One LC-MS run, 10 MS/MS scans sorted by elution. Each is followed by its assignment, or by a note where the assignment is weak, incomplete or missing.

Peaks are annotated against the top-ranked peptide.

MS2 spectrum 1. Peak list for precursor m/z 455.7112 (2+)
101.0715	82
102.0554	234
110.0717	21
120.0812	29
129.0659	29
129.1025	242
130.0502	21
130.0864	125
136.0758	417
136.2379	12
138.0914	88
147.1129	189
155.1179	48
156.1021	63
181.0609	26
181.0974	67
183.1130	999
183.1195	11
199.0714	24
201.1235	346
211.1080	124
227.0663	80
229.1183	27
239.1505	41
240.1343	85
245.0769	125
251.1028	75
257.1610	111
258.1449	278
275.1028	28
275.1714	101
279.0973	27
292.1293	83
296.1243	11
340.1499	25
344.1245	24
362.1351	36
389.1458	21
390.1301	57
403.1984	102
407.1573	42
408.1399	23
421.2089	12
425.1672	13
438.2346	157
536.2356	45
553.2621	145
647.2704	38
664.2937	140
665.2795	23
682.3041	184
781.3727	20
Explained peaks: 101.07 [immonium Q], 102.06 [a(1)], 129.10 [y(1)-H2O], 130.09 [y(1)-NH3], 136.08 [immonium Y], 147.11 [y(1)], 201.12 [a(2)], 211.11 [b(2)-H2O], 227.07 [internal ED-H2O], 229.12 [b(2)], 245.08 [internal ED], 251.10 [internal DY-CO], 257.16 [y(2)-H2O], 258.14 [y(2)-NH3], 275.17 [y(2)], 279.10 [internal DY], 292.13 [internal YQ], 340.15 [b(3)-H2O], 390.13 [internal EDY-H2O], 407.16 [internal DYQ], 408.14 [internal EDY], 421.21 [y(3)-NH3], 438.23 [y(3)], 536.24 [y(4)-NH3], 553.26 [y(4)], 664.29 [y(5)-H2O], 665.28 [y(5)-NH3], 682.30 [y(5)], 781.37 [y(6)]
Best hit: EVEDYQK [99%]
Bond coverage: 6 of 6

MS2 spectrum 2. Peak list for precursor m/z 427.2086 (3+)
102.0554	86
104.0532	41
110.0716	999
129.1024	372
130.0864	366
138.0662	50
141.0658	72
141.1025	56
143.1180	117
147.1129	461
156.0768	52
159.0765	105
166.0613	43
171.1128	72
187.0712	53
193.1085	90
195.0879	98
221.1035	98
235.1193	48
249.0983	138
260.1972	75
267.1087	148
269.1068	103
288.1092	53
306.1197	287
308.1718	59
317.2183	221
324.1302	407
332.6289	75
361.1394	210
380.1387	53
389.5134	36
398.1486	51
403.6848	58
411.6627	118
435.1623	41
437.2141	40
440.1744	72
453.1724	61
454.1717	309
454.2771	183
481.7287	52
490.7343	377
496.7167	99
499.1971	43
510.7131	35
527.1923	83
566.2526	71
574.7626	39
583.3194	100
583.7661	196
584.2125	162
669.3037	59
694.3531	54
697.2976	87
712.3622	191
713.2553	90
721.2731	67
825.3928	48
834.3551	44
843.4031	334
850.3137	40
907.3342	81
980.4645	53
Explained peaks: 102.06 [immonium E], 104.05 [immonium M], 110.07 [immonium H], 129.10 [y(1)-H2O], 130.09 [y(1)-NH3], 143.12 [a(2)], 147.11 [y(1)], 159.08 [internal GE-CO], 171.11 [b(2)], 187.07 [internal GE], 195.09 [internal HG], 249.10 [internal EH-H2O], 260.20 [y(2)], 267.11 [internal EH], 269.11 [internal HM], 306.12 [internal GEH-H2O], 308.17 [internal HGI], 317.22 [y(3)], 324.13 [internal GEH], 380.14 [internal EHM-H2O], 389.51 [y(10) 3+], 398.15 [internal EHM], 437.21 [b(4)], 453.17 [internal EEHG], 454.28 [y(4)], 481.73 [y(8)-H2O 2+], 490.73 [y(8) 2+], 510.71 [b(9) 2+], 527.19 [internal EHME], 574.76 [y(10)-H2O 2+], 583.32 [y(5)], 583.77 [y(10) 2+], 669.30 [a(6)], 694.35 [y(6)-H2O], 697.30 [b(6)], 712.36 [y(6)], 825.39 [y(7)-H2O], 843.40 [y(7)], 980.46 [y(8)]
Best hit: IGEHMEEHGIK [99%]
Bond coverage: 10 of 10

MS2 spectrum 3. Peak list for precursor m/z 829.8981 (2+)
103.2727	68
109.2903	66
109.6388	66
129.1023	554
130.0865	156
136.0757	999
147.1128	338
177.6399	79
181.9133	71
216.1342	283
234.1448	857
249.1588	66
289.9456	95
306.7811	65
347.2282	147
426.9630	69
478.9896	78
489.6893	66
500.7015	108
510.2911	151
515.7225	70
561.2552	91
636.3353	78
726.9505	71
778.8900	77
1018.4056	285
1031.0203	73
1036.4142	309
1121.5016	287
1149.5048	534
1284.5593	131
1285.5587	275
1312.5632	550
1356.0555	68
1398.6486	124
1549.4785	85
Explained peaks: 129.10 [y(1)-H2O], 130.09 [y(1)-NH3], 136.08 [immonium Y], 147.11 [y(1)], 216.13 [y(2)-H2O], 234.14 [y(2)], 347.23 [y(3)], 510.29 [y(4)], 1018.41 [b(10)-H2O], 1036.41 [b(10)], 1121.50 [a(11)], 1149.50 [b(11)], 1312.56 [b(12)]
Best hit: DTGDTRESSSIYISK [90%]
Bond coverage: 5 of 14

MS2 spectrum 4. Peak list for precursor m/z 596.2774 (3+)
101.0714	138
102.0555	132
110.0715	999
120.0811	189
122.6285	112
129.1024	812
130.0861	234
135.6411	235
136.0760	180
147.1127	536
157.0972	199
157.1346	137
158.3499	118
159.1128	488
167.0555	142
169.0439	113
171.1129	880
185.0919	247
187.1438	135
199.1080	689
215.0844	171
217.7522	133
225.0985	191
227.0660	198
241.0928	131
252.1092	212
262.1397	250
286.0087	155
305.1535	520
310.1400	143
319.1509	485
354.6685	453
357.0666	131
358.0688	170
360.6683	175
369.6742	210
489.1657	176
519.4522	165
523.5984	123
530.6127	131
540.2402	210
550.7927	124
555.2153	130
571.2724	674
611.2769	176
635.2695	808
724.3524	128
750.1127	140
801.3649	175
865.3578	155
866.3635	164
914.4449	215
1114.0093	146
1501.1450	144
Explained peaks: 102.06 [immonium E], 110.07 [immonium H], 129.10 [y(1)-H2O], 130.09 [y(1)-NH3], 147.11 [y(1)], 171.11 [a(2)], 199.11 [b(2)], 262.14 [y(2)], 360.67 [b(7)-H2O 2+], 369.67 [b(7) 2+], 489.17 [internal PM[Oxidation]ED], 571.27 [y(5)-CH4SO], 635.27 [y(5)], 801.36 [y(7)-CH4SO], 865.36 [y(7)], 866.36 [y(7) 13C], 914.44 [y(8)-CH4SO]
Best hit: TPSVESHALTEPM[Oxidation]EDK [90%]
Bond coverage: 6 of 15

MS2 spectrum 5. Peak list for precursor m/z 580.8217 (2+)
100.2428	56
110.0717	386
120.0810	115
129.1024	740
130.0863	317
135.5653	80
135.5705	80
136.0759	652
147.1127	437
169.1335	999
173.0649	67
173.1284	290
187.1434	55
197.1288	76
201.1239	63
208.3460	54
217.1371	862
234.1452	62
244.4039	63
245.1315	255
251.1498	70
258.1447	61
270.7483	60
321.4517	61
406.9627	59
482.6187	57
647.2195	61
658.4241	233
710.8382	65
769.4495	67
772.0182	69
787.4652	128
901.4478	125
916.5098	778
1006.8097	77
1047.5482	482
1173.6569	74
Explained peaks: 129.10 [y(1)-H2O], 130.09 [y(1)-NH3], 147.11 [y(1)], 217.14 [a(2)], 245.13 [b(2)], 658.42 [y(5)], 769.45 [y(6)-H2O], 787.47 [y(6)], 901.45 [b(7)], 916.51 [y(7)], 1047.55 [y(8)]
Best hit: IMEELREIK [95%] / LMEEIRELK [5%]
Mass alone cannot separate the I and L versions.
Bond coverage: 6 of 8

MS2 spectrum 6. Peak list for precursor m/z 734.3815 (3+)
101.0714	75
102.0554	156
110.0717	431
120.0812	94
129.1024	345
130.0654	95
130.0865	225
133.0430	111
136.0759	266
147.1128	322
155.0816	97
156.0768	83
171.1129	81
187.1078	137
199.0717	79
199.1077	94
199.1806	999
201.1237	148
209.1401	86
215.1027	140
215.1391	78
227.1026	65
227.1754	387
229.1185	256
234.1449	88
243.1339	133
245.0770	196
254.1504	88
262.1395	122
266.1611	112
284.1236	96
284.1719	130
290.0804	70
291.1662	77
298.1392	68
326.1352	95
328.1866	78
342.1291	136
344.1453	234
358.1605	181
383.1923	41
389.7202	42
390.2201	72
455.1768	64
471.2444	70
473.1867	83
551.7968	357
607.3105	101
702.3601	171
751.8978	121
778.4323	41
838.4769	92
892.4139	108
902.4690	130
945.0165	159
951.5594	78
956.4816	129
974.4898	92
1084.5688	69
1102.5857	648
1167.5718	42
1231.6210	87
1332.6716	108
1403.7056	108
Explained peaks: 101.07 [immonium Q], 102.06 [immonium E], 129.10 [y(1)-H2O], 130.09 [y(1)-NH3], 147.11 [y(1)], 199.18 [a(2)], 227.18 [b(2)], 262.14 [y(2)], 326.14 [internal EDV-H2O], 328.19 [internal VEV], 344.15 [internal EDV], 358.16 [internal LED], 471.24 [b(4)], 473.19 [internal EDVE], 551.80 [y(10) 2+], 607.31 [y(11)-H2O 2+], 702.36 [y(13) 2+], 751.90 [y(14) 2+], 1084.57 [y(10)-H2O], 1102.59 [y(10)], 1231.62 [y(11)], 1332.67 [y(12)], 1403.71 [y(13)]
Best hit: LLEDVEVATEPTGSRTIQDK [90%]
Bond coverage: 9 of 19

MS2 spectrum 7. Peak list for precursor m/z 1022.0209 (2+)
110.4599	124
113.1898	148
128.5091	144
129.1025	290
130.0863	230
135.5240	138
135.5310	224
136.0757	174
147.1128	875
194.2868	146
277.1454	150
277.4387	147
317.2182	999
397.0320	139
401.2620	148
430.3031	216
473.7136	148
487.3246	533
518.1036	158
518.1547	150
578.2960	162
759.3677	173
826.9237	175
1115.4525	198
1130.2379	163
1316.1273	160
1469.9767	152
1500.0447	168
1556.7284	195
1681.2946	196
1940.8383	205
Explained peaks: 129.10 [y(1)-H2O], 130.09 [y(1)-NH3], 136.08 [immonium Y], 147.11 [y(1)], 317.22 [y(3)], 430.30 [y(4)], 487.32 [y(5)], 826.92 [y(15) 2+], 1556.73 [b(13)]
Best hit: KFDLRASC[Carbamidomethyl]DAQTYGIGLK [90%]
Bond coverage: 5 of 17

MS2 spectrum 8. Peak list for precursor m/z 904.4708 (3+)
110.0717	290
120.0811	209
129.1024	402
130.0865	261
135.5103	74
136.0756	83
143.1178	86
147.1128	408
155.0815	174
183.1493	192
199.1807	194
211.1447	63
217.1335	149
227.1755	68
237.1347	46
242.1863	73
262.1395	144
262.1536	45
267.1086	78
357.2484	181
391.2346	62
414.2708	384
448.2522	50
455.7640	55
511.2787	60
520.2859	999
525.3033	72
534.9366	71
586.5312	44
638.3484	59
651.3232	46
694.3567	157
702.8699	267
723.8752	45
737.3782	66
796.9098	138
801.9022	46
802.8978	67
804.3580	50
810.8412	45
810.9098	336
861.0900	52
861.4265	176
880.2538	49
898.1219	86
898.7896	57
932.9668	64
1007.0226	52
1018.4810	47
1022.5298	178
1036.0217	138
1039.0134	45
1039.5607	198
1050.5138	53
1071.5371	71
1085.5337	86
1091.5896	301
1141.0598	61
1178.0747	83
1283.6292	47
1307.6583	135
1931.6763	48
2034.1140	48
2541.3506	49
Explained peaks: 110.07 [immonium H], 120.08 [immonium F], 129.10 [y(1)-H2O], 130.09 [y(1)-NH3], 147.11 [y(1)], 155.08 [internal GP], 183.15 [internal PL-CO], 211.14 [internal PL], 237.13 [internal VH], 242.19 [y(2)-H2O], 267.11 [internal HE], 357.25 [y(3)], 414.27 [y(4)], 511.28 [b(10)-H2O 2+], 520.29 [b(10) 2+], 525.30 [y(5)-NH3], 638.35 [b(12) 2+], 694.36 [b(13)-NH3 2+], 702.87 [b(13) 2+], 737.38 [b(14)-H2O 2+], 801.90 [b(15)-H2O 2+], 810.91 [b(15) 2+], 898.79 [precursor-NH3 3+], 932.97 [b(17) 2+], 1022.53 [b(10)-NH3], 1039.56 [b(10)], 1050.51 [y(20) 2+], 1085.53 [b(20) 2+], 1091.59 [y(10)], 1141.06 [b(21)-NH3 2+], 1178.07 [b(22) 2+], 1307.66 [y(12)]
Best hit: EGRIRGAALDVHESEPFSFAQGPLK [90%]
Bond coverage: 10 of 24

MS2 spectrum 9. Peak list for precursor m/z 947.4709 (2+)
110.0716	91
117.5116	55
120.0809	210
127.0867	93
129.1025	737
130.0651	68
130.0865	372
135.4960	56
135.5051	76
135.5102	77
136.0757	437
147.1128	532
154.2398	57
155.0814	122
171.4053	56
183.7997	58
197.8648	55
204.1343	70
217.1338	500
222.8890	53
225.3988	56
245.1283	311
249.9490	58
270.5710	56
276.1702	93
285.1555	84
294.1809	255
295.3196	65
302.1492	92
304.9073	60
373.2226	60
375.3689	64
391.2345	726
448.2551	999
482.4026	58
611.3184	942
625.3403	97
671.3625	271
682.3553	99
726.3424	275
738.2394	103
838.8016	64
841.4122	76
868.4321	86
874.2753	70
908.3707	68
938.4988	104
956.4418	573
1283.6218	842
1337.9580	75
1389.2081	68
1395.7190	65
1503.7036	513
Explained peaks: 120.08 [immonium F], 127.09 [internal GP-CO], 129.10 [y(1)-H2O], 130.09 [y(1)-NH3], 136.08 [immonium Y], 147.11 [y(1)], 155.08 [internal GP], 217.13 [internal PF-CO], 245.13 [internal PF], 276.17 [y(2)-H2O], 285.16 [b(3)], 294.18 [y(2)], 302.15 [internal GPF], 373.22 [y(3)-H2O], 391.23 [y(3)], 448.26 [y(4)], 611.32 [y(5)], 625.34 [b(6)], 726.34 [y(6)], 841.41 [b(8)], 938.50 [y(8)], 956.44 [b(9)], 1283.62 [b(12)], 1503.70 [b(14)]
Best hit: LGNPSRSEDVLDYGPFK [99%]
Bond coverage: 10 of 16

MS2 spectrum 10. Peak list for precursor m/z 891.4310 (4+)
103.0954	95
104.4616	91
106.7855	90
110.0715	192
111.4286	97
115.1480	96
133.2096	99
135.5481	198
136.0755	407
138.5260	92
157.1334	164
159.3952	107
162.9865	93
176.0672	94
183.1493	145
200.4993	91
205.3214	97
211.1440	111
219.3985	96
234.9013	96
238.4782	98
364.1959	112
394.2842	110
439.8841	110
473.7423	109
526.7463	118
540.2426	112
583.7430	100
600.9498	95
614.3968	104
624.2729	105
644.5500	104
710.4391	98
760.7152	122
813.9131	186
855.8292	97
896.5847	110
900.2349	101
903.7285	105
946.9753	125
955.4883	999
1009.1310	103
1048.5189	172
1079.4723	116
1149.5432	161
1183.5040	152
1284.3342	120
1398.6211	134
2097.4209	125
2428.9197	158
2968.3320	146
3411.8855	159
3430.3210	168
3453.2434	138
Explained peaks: 110.07 [immonium H], 157.13 [a(2)], 540.24 [b(10) 2+], 813.91 [y(13) 2+], 946.98 [y(16)-NH3 2+], 955.49 [y(16) 2+], 1048.52 [y(18) 2+], 1079.47 [b(10)], 1149.54 [y(9)]
Best hit: IAQNDHDLGDTSTVADPSVINHLFSHRC[Carbamidomethyl]LTTQ [60%]

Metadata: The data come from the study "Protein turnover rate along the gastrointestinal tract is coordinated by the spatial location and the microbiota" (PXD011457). Sample source (organism): Mus musculus. Epithelial cells were lysed in boiling SDS buffer, digested with LysC by FASP and fractionated by SAX into pH fractions. Mucus samples were prepared by FASP with guanidinium chloride. Analysis was by nanoLC-MS/MS on a Q Exactive. Experimental condition: fraction: SAX fraction pH 3. The experiment used HCD for fragmentation.